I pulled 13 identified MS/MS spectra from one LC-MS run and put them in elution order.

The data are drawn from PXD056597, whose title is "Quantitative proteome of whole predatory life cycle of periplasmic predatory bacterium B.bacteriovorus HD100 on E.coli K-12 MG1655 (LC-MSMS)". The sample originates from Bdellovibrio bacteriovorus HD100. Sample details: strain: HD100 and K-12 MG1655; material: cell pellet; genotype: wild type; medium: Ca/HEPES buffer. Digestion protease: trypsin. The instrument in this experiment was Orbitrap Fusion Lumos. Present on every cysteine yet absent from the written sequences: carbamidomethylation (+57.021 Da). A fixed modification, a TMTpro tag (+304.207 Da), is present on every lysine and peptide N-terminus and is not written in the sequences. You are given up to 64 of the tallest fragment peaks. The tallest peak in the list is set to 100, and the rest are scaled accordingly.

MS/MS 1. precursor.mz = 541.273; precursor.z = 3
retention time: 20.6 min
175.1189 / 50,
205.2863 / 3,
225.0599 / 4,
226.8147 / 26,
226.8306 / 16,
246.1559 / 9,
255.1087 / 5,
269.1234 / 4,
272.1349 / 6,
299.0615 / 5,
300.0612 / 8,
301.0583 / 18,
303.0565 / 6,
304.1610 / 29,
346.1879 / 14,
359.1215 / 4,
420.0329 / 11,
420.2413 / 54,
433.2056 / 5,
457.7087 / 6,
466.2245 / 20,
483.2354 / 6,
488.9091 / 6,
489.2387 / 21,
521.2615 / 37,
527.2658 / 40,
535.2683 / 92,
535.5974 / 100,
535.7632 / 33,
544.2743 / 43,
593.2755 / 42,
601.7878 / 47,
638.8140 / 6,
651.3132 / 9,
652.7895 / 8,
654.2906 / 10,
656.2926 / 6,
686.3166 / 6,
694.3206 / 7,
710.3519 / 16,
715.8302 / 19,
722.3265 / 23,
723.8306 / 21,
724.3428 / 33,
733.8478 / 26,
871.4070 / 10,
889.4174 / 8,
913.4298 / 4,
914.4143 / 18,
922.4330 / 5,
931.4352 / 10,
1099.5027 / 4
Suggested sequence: DDRPMNREER [0.99]
Molecular formula: C58[13C]7H109N21[15N]2O23S | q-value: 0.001 | Protein: Protein translocase subunit SecA (secA, Q6MR29)
Assigned peaks: 175.1189 = y1, 272.1349 = internal-DR, 304.1610 = y2, 346.1879 = b3^2+, 420.2413 = b1, 433.2056 = y3, 457.7087 = y7-NH3^2+, 466.2245 = y7^2+, 535.2683 = b2, 535.5974 = parent-NH3^3+, 535.7632 = y8-NH3^2+, 544.2743 = y8^2+, 593.2755 = y9-NH3^2+, 601.7878 = y9^2+, 651.3132 = b8-NH3^2+, 686.3166 = y5-NH3, 715.8302 = b9-NH3^2+, 724.3428 = b9^2+, 913.4298 = y7-H2O, 914.4143 = y7-NH3, 931.4352 = y7

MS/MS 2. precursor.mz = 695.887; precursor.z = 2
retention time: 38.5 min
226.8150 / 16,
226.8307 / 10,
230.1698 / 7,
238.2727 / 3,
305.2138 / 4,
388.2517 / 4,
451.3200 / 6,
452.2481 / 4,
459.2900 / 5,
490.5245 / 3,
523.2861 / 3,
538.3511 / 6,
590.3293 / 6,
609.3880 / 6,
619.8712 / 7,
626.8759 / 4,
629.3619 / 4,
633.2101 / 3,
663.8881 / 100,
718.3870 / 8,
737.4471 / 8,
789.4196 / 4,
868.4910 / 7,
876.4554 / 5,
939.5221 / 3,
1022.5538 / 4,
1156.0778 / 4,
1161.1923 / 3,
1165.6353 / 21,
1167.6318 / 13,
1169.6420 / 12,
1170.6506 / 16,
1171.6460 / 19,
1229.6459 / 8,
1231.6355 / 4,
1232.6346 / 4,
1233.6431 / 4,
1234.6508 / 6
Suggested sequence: M[Oxidation]AMQASK [0.90]
Molecular formula: C46[13C]14H105N11[15N]4O17S2 | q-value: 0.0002 | Protein: RNA signal recognition particle (ybaA, Q6MH99)
Assigned peaks: 305.2138 = intact tag, 451.3200 = y1, 452.2481 = b1, 459.2900 = b2-CH4SO, 523.2861 = b2, 538.3511 = y2, 590.3293 = b3-CH4SO, 609.3880 = y3, 663.8881 = parent-CH4SO^2+, 718.3870 = b4-CH4SO, 737.4471 = y4, 789.4196 = b5-CH4SO, 868.4910 = y5, 876.4554 = b6-CH4SO, 939.5221 = y6

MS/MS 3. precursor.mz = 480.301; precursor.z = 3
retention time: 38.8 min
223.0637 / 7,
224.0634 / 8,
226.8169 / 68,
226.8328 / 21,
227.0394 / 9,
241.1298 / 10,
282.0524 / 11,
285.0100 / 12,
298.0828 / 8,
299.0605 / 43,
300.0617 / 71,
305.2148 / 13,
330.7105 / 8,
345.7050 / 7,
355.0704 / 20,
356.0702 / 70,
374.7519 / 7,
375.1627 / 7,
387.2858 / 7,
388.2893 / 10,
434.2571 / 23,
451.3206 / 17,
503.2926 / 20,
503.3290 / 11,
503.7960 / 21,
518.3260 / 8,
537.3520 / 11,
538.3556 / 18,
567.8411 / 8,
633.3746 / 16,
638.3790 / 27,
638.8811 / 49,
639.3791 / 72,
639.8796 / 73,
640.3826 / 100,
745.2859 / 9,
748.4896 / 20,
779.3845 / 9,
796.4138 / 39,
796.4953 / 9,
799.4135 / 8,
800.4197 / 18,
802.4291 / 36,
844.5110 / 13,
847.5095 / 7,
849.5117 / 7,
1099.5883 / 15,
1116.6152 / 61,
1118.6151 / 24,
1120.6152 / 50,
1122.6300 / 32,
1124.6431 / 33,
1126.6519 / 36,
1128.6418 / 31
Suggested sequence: ETRPLSK [0.90]
Molecular formula: C51[13C]14H113N13[15N]4O18 | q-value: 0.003 | Protein: Small ribosomal subunit protein uS17 (rpsQ, Q6MJ23)
Assigned peaks: 305.2148 = intact tag, 374.7519 = y4^2+, 434.2571 = b1, 451.3206 = y1, 503.3290 = y6^2+, 538.3556 = y2, 748.4896 = y4

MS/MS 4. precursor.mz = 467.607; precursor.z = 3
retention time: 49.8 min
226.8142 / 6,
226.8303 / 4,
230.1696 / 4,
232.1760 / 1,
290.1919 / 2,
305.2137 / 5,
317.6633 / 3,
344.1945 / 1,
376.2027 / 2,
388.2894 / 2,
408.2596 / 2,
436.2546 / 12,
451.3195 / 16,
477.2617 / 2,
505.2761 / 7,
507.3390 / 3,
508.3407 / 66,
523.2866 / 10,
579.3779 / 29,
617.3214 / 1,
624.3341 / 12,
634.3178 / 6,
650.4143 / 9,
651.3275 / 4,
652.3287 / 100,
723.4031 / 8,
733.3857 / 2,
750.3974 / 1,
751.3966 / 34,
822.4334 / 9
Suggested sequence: MSEVAAGK [0.99]
Molecular formula: C48[13C]14H107N11[15N]4O18S | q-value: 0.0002 | Protein: Flagellar hook protein FlgE (flgE, Q6MHY9)
Assigned peaks: 290.1919 = y3^2+, 305.2137 = intact tag, 408.2596 = a1, 436.2546 = b1, 451.3195 = y1, 505.2761 = b2-H2O, 508.3407 = y2, 523.2866 = b2, 579.3779 = y3, 624.3341 = a3, 634.3178 = b3-H2O, 650.4143 = y4, 652.3287 = b3, 723.4031 = a4, 733.3857 = b4-H2O, 751.3966 = b4, 822.4334 = b5

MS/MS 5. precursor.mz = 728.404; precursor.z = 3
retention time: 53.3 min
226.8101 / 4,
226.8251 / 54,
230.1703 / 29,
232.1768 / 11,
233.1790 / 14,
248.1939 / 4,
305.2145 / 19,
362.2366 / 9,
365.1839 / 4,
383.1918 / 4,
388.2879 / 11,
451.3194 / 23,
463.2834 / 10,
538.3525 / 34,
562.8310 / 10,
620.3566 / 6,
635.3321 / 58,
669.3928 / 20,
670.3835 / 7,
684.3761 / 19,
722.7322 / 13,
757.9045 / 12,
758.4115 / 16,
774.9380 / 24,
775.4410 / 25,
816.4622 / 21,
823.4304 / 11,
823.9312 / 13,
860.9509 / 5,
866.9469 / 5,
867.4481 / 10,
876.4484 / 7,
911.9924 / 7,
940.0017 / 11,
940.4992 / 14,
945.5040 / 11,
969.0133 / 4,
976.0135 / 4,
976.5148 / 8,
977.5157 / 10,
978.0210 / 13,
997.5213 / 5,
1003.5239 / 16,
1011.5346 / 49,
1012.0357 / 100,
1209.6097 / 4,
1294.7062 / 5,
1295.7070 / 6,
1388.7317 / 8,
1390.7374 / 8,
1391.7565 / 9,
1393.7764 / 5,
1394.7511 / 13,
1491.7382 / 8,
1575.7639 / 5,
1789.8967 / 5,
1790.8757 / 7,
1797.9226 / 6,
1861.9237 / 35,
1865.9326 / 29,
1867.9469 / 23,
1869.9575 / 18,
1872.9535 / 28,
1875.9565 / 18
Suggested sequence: GTGDGKNEFMSK [0.99]
Molecular formula: C76[13C]21H158N18[15N]6O29S | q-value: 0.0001 | Protein: Flagellar P-ring protein (flgI, Q6MQD7)
Assigned peaks: 305.2145 = intact tag, 362.2366 = b1, 451.3194 = y1, 463.2834 = b2, 538.3525 = y2, 562.8310 = b6^2+, 635.3321 = b4, 669.3928 = y3, 684.3761 = b8^2+, 722.7322 = parent-NH3^3+, 757.9045 = b9^2+, 758.4115 = b9^2+ 13C, 774.9380 = y8^2+, 775.4410 = y8^2+ 13C, 816.4622 = y4, 823.4304 = b10^2+, 823.9312 = y9-NH3^2+, 866.9469 = b11^2+, 867.4481 = b11^2+ 13C, 945.5040 = y5

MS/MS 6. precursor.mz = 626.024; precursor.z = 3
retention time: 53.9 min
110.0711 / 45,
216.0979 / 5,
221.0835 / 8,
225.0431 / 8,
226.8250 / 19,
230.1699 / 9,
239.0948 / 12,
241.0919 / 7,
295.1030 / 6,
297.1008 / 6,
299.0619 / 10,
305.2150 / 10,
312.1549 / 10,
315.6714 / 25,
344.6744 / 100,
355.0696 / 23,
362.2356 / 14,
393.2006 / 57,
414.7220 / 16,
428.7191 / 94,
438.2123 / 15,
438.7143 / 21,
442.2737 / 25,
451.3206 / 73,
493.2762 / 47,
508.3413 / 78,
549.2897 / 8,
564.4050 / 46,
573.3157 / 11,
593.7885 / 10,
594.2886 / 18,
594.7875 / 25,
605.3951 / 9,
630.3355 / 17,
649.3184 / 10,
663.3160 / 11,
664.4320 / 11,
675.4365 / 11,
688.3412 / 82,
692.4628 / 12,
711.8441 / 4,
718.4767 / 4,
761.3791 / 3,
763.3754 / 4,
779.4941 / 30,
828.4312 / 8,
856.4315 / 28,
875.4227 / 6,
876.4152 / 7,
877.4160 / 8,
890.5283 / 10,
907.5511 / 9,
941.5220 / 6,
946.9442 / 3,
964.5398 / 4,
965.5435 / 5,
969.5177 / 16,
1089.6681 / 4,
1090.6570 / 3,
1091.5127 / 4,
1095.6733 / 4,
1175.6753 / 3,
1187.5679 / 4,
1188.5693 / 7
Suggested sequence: HMDPALQSQLK [0.99]
Molecular formula: C70[13C]14H140N18[15N]4O23S | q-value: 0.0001 | Protein: Fido domain-containing protein (Bd2033, Q6MLH7)
Assigned peaks: 110.0711 = imm H, 216.0979 = internal-QS, 305.2150 = intact tag, 344.6744 = b3^2+, 393.2006 = b4^2+, 428.7191 = b5^2+, 442.2737 = b1, 451.3206 = y1, 549.2897 = b7^2+, 564.4050 = y2, 573.3157 = b2, 675.4365 = y3-NH3, 688.3412 = b3, 692.4628 = y3, 779.4941 = y4, 828.4312 = a5, 856.4315 = b5, 890.5283 = y5-NH3, 907.5511 = y5, 941.5220 = a6, 969.5177 = b6
Probably mixed in: GMHMNPVDHPLGGGEGVGK/4 at m/z 625.08, with 493.2762 = b2, 508.3413 = y2, 630.3355 = b3, 664.4320 = y4, 761.3791 = b4, 875.4227 = b5, 964.5398 = y8

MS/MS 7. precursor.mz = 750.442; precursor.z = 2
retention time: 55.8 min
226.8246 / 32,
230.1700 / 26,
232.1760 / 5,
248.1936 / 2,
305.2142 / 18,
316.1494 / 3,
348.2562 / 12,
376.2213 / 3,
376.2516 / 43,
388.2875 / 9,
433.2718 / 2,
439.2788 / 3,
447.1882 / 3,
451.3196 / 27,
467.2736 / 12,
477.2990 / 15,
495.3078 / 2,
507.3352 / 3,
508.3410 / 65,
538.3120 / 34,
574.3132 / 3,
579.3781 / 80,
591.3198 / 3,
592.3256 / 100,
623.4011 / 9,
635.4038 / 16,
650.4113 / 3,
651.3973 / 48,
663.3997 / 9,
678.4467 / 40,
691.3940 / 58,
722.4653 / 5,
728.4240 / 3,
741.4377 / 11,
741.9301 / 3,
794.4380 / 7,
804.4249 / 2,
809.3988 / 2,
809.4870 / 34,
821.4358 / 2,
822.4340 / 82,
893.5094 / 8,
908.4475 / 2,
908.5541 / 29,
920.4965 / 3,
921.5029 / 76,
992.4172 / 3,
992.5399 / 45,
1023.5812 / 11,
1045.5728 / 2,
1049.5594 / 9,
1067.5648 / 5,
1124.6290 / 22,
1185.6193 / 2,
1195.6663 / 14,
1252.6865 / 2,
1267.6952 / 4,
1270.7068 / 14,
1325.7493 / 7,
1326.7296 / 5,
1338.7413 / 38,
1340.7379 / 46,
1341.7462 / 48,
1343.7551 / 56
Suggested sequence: ATDVMVAGK [0.99]
Molecular formula: C53[13C]14H116N12[15N]4O19S | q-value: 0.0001 | Protein: Adenosylhomocysteinase (ahcY, Q6MNC0)
Assigned peaks: 305.2142 = intact tag, 316.1494 = internal-TDV, 348.2562 = a1, 376.2516 = b1, 447.1882 = internal-TDVM, 451.3196 = y1, 477.2990 = b2, 508.3410 = y2, 574.3132 = b3-H2O, 579.3781 = y3, 592.3256 = b3, 663.3997 = a4, 678.4467 = y4, 691.3940 = b4, 741.4377 = parent-H2O^2+, 741.9301 = parent-NH3^2+, 794.4380 = a5, 804.4249 = b5-H2O, 809.4870 = y5, 822.4340 = b5, 893.5094 = a6, 908.5541 = y6, 921.5029 = b6, 992.5399 = b7, 1023.5812 = y7, 1049.5594 = b8, 1124.6290 = y8

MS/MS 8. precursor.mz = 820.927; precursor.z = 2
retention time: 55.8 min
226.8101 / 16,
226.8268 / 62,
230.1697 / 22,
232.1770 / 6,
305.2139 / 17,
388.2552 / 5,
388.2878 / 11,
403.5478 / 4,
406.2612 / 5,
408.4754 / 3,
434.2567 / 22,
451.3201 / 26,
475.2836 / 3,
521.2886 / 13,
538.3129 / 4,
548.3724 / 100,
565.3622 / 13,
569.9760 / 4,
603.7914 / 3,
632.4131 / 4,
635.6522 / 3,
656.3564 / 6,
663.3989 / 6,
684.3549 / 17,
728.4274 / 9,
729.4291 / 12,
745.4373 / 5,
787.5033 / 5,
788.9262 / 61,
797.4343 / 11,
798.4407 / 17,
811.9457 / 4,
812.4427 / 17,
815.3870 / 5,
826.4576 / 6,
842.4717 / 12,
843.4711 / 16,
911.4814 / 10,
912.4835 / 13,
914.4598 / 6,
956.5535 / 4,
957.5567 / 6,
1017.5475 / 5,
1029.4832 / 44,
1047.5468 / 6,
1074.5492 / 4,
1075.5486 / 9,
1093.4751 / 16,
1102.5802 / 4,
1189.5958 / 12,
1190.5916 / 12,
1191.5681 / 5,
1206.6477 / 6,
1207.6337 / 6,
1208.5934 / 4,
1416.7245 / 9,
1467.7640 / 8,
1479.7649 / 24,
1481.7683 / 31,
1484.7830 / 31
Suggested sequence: M[Oxidation]SFEYDPK [0.95]
Molecular formula: C62[13C]14H115N11[15N]4O22S | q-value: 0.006 | Protein: Similar to cell wall-associated protein wapA (Bd0109, Q6MRH5)
Assigned peaks: 305.2139 = intact tag, 451.3201 = y1, 475.2836 = b2-CH4SO, 548.3724 = y2, 663.3989 = y3, 788.9262 = parent-CH4SO^2+, 815.3870 = b4, 826.4576 = y4, 914.4598 = b5-CH4SO, 1029.4832 = b6-CH4SO, 1093.4751 = b6, 1102.5802 = y6, 1189.5958 = y7, 1190.5916 = y7 13C

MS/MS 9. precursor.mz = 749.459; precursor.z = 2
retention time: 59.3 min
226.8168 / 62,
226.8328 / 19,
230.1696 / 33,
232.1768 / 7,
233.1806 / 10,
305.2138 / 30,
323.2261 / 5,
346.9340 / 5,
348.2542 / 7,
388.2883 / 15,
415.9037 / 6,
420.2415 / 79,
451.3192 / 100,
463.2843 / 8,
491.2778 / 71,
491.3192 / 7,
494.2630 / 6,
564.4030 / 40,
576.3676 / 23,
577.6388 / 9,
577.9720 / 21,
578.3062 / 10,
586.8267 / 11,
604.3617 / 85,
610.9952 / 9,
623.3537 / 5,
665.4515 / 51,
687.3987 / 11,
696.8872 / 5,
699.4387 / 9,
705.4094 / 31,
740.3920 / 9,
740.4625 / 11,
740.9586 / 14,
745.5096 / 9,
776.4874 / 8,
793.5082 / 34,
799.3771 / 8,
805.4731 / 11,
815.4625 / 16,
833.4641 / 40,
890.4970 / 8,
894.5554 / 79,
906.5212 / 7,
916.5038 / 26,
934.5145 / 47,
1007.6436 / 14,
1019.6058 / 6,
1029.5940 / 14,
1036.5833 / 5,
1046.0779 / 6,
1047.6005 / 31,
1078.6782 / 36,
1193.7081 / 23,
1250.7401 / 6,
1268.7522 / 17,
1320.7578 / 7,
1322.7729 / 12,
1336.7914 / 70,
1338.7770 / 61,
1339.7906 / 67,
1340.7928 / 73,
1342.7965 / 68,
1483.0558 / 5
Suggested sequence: DAITQTLK [0.99]
Molecular formula: C54[13C]14H118N12[15N]4O20 | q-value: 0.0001 | Protein: UDP-N-acetylmuramoyl-L-alanyl-D-glutamate--2,6-diaminopimelate ligase (murE, Q6MIF4)
Assigned peaks: 305.2138 = intact tag, 420.2415 = b1, 451.3192 = y1, 463.2843 = a2, 491.2778 = b2, 564.4030 = y2, 576.3676 = a3, 604.3617 = b3, 665.4515 = y3, 687.3987 = b4-H2O, 705.4094 = b4, 776.4874 = y4-NH3, 793.5082 = y4, 805.4731 = a5, 815.4625 = b5-H2O, 833.4641 = b5, 894.5554 = y5, 906.5212 = a6, 916.5038 = b6-H2O, 934.5145 = b6, 1007.6436 = y6, 1019.6058 = a7, 1029.5940 = b7-H2O, 1047.6005 = b7, 1078.6782 = y7

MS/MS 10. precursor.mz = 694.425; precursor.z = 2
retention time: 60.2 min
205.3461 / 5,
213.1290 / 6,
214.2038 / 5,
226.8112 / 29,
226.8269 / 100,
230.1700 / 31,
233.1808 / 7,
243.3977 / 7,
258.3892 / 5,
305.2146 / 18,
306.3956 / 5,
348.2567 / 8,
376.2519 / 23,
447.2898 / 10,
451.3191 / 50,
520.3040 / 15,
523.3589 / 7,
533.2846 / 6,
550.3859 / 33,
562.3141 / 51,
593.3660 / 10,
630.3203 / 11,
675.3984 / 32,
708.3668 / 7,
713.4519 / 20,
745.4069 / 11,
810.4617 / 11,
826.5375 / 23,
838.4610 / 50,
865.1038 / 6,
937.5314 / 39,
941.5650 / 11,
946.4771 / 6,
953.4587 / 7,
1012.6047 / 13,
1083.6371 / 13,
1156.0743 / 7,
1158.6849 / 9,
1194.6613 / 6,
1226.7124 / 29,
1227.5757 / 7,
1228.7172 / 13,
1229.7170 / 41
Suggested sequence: AADLYVK [0.99]
Molecular formula: C52[13C]14H108N10[15N]4O17 | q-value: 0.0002 | Protein: Thiamine pyrimidine synthase (nrtA, Q6MLI9)
Assigned peaks: 305.2146 = intact tag, 348.2567 = a1, 376.2519 = b1, 447.2898 = b2, 451.3191 = y1, 550.3859 = y2, 562.3141 = b3, 675.3984 = b4, 713.4519 = y3, 826.5375 = y4, 838.4610 = b5, 937.5314 = b6, 941.5650 = y5, 1012.6047 = y6

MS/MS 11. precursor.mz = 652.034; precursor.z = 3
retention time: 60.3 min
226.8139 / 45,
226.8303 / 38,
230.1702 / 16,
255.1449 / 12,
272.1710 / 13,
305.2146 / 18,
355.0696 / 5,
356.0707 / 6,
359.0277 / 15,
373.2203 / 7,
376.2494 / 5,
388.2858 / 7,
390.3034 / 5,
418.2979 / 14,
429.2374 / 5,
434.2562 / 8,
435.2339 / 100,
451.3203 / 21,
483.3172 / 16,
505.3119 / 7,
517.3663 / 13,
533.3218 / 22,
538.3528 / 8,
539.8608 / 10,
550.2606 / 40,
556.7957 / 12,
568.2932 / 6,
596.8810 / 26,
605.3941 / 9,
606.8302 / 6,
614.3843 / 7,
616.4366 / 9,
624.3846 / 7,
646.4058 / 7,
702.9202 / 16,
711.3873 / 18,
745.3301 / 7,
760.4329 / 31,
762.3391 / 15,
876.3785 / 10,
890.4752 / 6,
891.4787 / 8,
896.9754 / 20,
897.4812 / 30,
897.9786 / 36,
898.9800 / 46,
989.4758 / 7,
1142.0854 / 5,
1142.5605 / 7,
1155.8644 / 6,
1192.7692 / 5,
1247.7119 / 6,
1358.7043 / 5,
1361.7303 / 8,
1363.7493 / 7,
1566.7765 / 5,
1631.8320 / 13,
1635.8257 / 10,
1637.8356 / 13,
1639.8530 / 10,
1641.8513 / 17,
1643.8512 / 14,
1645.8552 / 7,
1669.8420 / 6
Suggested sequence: LDKINPDDYPR [0.99]
Molecular formula: C75[13C]14H142N18[15N]4O26 | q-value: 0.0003 | Protein: DNA polymerase III subunit alpha (dnaE, Q6MLD4)
Assigned peaks: 255.1449 = y2-NH3, 272.1710 = y2, 305.2146 = intact tag, 390.3034 = a1, 418.2979 = b1, 435.2339 = y3, 483.3172 = b3^2+, 533.3218 = b2, 539.8608 = b4^2+, 550.2606 = y4, 596.8810 = b5^2+, 702.9202 = b7^2+, 711.3873 = y9^2+, 760.4329 = b8^2+, 762.3391 = y6, 876.3785 = y7, 989.4758 = y8

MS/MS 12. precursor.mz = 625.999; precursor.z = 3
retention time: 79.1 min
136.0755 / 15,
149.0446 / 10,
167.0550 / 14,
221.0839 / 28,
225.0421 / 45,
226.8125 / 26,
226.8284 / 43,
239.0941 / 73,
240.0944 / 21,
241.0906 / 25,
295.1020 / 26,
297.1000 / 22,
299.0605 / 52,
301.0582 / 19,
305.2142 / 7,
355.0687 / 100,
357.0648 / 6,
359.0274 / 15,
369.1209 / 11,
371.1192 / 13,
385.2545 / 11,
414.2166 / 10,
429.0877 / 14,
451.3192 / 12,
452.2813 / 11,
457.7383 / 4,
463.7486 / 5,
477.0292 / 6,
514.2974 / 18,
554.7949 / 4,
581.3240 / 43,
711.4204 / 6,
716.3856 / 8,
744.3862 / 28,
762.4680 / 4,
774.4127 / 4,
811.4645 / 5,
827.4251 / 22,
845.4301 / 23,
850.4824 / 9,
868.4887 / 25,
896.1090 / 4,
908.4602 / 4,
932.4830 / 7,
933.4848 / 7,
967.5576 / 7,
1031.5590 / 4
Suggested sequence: FEYTVGTM[Oxidation]IELPR [0.99]
Molecular formula: C79[13C]7H135N17[15N]2O25S | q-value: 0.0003 | Protein: Pyruvate, phosphate dikinase (ppdK, Q6MNT6)
Assigned peaks: 136.0755 = imm Y, 305.2142 = intact tag, 385.2545 = y3, 452.2813 = b1, 457.7383 = y8-H2O^2+, 514.2974 = y4, 581.3240 = b2, 716.3856 = a3, 744.3862 = b3, 774.4127 = y6, 811.4645 = y7-CH4SO, 827.4251 = b4-H2O, 845.4301 = b4, 868.4887 = y8-CH4SO, 932.4830 = y8, 933.4848 = y8 13C, 967.5576 = y9-CH4SO, 1031.5590 = y9

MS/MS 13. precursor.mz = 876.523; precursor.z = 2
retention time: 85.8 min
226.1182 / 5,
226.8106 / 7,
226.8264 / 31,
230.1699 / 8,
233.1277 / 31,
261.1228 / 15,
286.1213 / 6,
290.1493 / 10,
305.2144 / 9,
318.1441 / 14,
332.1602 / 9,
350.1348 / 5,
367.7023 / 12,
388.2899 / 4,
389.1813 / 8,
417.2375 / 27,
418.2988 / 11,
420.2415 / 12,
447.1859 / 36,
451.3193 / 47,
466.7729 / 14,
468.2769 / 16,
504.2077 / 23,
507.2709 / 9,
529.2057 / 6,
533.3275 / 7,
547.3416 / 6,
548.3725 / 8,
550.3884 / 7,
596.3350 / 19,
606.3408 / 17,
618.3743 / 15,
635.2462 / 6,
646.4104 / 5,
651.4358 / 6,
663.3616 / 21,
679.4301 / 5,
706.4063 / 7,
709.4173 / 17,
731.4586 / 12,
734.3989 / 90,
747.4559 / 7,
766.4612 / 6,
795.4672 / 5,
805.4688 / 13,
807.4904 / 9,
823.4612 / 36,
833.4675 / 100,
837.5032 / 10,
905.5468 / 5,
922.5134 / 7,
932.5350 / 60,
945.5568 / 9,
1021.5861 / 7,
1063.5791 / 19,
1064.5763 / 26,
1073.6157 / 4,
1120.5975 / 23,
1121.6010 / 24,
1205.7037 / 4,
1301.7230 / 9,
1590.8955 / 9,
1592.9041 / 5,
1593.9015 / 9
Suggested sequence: LEAIVDQLDK [0.90]
Molecular formula: C66[13C]14H136N14[15N]4O24 | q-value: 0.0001 | Protein: histidine kinase (cheA, Q6MHS1)
Assigned peaks: 305.2144 = intact tag, 418.2988 = b1, 451.3193 = y1, 547.3416 = b2, 618.3743 = b3, 679.4301 = y3, 731.4586 = b4, 807.4904 = y4, 922.5134 = y5, 945.5568 = b6, 1021.5861 = y6, 1073.6157 = b7, 1205.7037 = y8, 1301.7230 = b9